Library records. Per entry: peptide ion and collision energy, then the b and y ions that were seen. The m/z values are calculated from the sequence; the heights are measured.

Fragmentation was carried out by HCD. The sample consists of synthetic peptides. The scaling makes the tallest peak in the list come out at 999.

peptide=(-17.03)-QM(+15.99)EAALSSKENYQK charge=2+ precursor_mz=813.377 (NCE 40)
1. 147.113 → 100 y1
2. 259.075 → 999 b2
3. 275.171 → 80 y2
4. 388.117 → 999 b3
5. 438.235 → 80 y3
6. 459.154 → 759 b4
7. 492.243 → 30 y8^2+
8. 530.192 → 150 b5
9. 548.785 → 20 y9^2+
10. 552.278 → 120 y4
11. 681.320 → 130 y5
12. 809.415 → 50 y6
13. 896.447 → 80 y7
14. 983.479 → 170 y8
15. 1096.563 → 70 y9
16. 1167.600 → 40 y10
17. 1188.520 → 10 b11
18. 1238.638 → 10 y11

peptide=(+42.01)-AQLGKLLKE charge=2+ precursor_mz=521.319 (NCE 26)
1. 148.060 → 150 y1
2. 242.114 → 999 b2
3. 276.155 → 430 y2
4. 327.203 → 60 b6^2+
5. 355.198 → 260 b3
6. 389.239 → 100 y3
7. 400.766 → 110 y7^2+
8. 412.219 → 110 b4
9. 447.792 → 60 b8^2+
10. 464.795 → 470 y8^2+
11. 502.324 → 80 y4
12. 630.419 → 90 y5
13. 653.398 → 150 b6
14. 687.440 → 669 y6
15. 766.482 → 360 b7
16. 800.524 → 360 y7
17. 894.577 → 60 b8
18. 928.583 → 20 y8

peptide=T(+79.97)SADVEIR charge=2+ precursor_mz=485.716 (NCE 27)
1. 175.119 → 200 y1
2. 269.053 → 30 b2
3. 288.203 → 250 y2
4. 340.090 → 10 b3
5. 351.693 → 70 y6^2+
6. 395.209 → 90 y7^2+
7. 417.246 → 280 y3
8. 516.314 → 460 y4
9. 631.341 → 999 y5
10. 702.378 → 410 y6
11. 789.410 → 579 y7

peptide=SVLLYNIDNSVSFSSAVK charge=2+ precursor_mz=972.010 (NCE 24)
1. 147.113 → 100 y1
2. 187.108 → 190 b2
3. 246.181 → 50 y2
4. 300.192 → 899 b3
5. 317.218 → 40 y3
6. 404.250 → 80 y4
7. 413.276 → 360 b4
8. 491.282 → 170 y5
9. 576.339 → 130 b5
10. 638.351 → 90 y6
11. 684.344 → 50 y13^2+
12. 690.382 → 80 b6
13. 725.383 → 320 y7
14. 765.875 → 130 y14^2+
15. 803.466 → 140 b7
16. 822.417 → 110 y15^2+
17. 824.451 → 90 y8
18. 878.959 → 150 y16^2+
19. 911.483 → 180 y9
20. 1025.526 → 290 y10
21. 1119.568 → 60 b10
22. 1140.553 → 889 y11
23. 1253.637 → 470 y12
24. 1367.680 → 879 y13
25. 1530.743 → 999 y14
26. 1643.828 → 190 y15

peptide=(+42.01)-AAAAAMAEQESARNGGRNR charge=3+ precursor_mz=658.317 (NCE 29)
1. 175.119 → 130 y1
2. 185.092 → 769 b2
3. 256.129 → 999 b3
4. 289.162 → 20 y2
5. 327.166 → 719 b4
6. 398.203 → 400 b5
7. 450.747 → 20 y8^2+
8. 494.263 → 110 y9^2+
9. 529.244 → 90 b6
10. 558.784 → 40 y10^2+
11. 559.306 → 40 y5
12. 600.281 → 50 b7
13. 622.814 → 170 y11^2+
14. 687.335 → 300 y12^2+
15. 722.854 → 549 y13^2+
16. 788.374 → 669 y14^2+
17. 823.892 → 919 y15^2+
18. 859.411 → 789 y16^2+
19. 894.930 → 250 y17^2+
20. 930.448 → 70 y18^2+

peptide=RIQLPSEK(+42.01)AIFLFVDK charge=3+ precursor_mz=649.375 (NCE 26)
1. 147.113 → 50 y1
2. 262.140 → 190 y2
3. 270.192 → 20 b2
4. 304.698 → 20 b5^2+
5. 361.208 → 140 y3
6. 384.718 → 30 y6^2+
7. 398.251 → 160 b3
8. 441.260 → 90 y7^2+
9. 497.788 → 380 b8^2+
10. 508.277 → 330 y4
11. 511.335 → 739 b4
12. 533.306 → 579 b9^2+
13. 561.832 → 120 y9^2+
14. 589.848 → 200 b10^2+
15. 608.388 → 30 b5
16. 621.361 → 380 y5
17. 663.382 → 110 b11^2+
18. 695.420 → 180 b6
19. 718.395 → 220 y12^2+
20. 719.924 → 60 b12^2+
21. 768.429 → 999 y6
22. 774.937 → 40 y13^2+
23. 793.459 → 20 b13^2+
24. 824.462 → 310 b7
25. 881.513 → 729 y7
26. 952.550 → 679 y8
27. 994.568 → 170 b8
28. 1065.605 → 420 b9
29. 1122.656 → 140 y9
30. 1178.689 → 80 b10
31. 1251.698 → 30 y10
32. 1325.758 → 10 b11
33. 1338.730 → 30 y11

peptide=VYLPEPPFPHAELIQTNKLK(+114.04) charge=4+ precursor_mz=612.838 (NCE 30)
1. 261.156 → 120 y1
2. 263.139 → 999 b2
3. 359.216 → 20 y5^2+
4. 374.240 → 80 y2
5. 376.223 → 140 b3
6. 423.246 → 30 y6^2+
7. 479.788 → 10 y7^2+
8. 502.335 → 50 y3
9. 602.318 → 20 b5
10. 616.344 → 220 y15^3+
11. 691.709 → 110 y17^3+
12. 692.370 → 60 b18^3+
13. 717.425 → 250 y5
14. 729.404 → 50 y18^3+
15. 730.065 → 10 b19^3+
16. 745.888 → 20 b13^2+
17. 753.425 → 50 y12^2+
18. 802.430 → 10 b14^2+
19. 826.960 → 20 y13^2+
20. 845.484 → 130 y6
21. 875.486 → 100 y14^2+
22. 924.012 → 719 y15^2+
23. 958.568 → 50 y7
24. 988.534 → 10 y16^2+
25. 1037.060 → 20 y17^2+
26. 1038.052 → 20 b18^2+
27. 1071.652 → 20 y8
28. 1200.695 → 20 y9
29. 1271.732 → 20 y10

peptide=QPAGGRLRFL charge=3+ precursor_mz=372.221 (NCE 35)
1. 132.102 → 90 y1
2. 279.170 → 50 y2
3. 340.696 → 10 b7^2+
4. 381.243 → 40 y6^2+
5. 409.753 → 380 y7^2+
6. 418.746 → 20 b8^2+
7. 435.271 → 150 y3
8. 445.272 → 999 y8^2+
9. 493.798 → 180 y9^2+
10. 548.355 → 160 y4

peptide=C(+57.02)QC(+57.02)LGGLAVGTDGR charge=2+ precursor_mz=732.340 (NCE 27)
1. 175.119 → 20 y1
2. 232.140 → 180 y2
3. 289.096 → 519 b2
4. 347.167 → 60 y3
5. 448.215 → 50 y4
6. 449.127 → 490 b3
7. 505.237 → 559 y5
8. 508.280 → 80 y11^2+
9. 562.211 → 130 b4
10. 588.296 → 30 y12^2+
11. 604.305 → 280 y6
12. 619.233 → 50 b5
13. 652.325 → 20 y13^2+
14. 675.342 → 420 y7
15. 676.254 → 20 b6
16. 788.426 → 110 y8
17. 789.338 → 50 b7
18. 845.448 → 240 y9
19. 860.375 → 70 b8
20. 902.469 → 999 y10
21. 959.444 → 60 b9
22. 1015.553 → 360 y11
23. 1175.584 → 509 y12